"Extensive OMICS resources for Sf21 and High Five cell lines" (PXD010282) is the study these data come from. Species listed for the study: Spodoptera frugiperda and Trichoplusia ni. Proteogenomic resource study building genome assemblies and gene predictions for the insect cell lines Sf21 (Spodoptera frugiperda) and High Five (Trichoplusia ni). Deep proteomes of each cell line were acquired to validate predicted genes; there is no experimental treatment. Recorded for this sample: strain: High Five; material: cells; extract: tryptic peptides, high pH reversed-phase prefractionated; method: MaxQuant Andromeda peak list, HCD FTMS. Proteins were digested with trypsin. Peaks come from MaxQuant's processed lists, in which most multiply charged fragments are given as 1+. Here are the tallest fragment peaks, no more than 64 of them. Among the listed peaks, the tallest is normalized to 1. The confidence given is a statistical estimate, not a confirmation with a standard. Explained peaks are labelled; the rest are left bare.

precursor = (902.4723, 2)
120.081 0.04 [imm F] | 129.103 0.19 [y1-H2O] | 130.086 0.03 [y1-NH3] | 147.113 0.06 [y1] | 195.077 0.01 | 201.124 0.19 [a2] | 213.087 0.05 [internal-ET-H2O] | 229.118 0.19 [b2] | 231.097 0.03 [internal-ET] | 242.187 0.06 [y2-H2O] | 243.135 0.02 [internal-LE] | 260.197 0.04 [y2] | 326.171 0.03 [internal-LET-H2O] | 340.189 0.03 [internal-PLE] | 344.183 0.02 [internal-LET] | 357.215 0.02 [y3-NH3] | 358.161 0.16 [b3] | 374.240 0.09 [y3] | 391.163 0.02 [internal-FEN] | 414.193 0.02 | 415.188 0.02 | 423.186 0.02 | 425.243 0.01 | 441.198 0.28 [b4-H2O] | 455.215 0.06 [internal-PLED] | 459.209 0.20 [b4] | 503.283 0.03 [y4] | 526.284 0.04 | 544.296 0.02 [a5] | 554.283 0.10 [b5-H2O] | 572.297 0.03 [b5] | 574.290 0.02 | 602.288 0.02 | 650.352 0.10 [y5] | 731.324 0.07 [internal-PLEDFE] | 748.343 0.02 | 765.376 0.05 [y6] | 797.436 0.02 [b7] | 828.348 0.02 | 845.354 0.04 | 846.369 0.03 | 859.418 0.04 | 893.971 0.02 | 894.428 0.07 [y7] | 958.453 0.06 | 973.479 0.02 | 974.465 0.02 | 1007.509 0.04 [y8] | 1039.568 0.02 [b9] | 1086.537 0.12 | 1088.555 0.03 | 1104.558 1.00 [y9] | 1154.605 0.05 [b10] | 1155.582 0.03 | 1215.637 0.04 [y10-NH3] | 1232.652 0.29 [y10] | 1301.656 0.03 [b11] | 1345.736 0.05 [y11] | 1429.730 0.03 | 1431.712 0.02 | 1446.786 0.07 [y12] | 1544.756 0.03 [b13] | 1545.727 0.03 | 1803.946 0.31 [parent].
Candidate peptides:
- DLETLKPLEDFENLK (confidence 0.99)
Modified residues: none; Formula: C81H130N18O28; Calculated monoisotopic mass: 1802.9302 Da; Explained intensity: 86%; Cleavages seen: 13 of 14; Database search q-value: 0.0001; From protein: Acidic leucine-rich nuclear phosphoprotein 32 family member A (LOC113500458, A0A7E5WA41); Observed mass: 1802.930 Da; Residues the ladder does not order: D1-L2